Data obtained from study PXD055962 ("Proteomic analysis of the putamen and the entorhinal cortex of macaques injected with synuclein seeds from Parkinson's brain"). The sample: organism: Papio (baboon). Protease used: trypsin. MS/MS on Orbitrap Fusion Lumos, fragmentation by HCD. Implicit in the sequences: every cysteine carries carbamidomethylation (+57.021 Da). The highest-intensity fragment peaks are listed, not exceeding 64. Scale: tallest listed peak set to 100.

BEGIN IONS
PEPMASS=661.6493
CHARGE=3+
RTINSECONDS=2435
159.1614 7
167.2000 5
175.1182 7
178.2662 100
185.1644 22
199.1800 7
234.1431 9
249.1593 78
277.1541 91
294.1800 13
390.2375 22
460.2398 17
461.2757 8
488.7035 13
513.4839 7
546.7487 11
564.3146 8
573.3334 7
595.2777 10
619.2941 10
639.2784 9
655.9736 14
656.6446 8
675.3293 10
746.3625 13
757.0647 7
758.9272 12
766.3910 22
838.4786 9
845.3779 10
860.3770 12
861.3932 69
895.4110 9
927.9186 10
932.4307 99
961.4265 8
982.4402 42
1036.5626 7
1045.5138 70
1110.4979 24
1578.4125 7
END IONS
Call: KMDQDKDDQITLEEFK
Assignment confidence: probable, 90%
Calculated mass: 1981.9303 Da; Intensity explained: 21%; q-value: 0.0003
Assignments:
  277.1541 y2-17
  294.1800 y2
  488.7035 b8^2
  619.2941 y10^2
  655.9736 precursor-17^3
  746.3625 b6
  766.3910 y6
  845.3779 b14^2
  927.9186 y15^2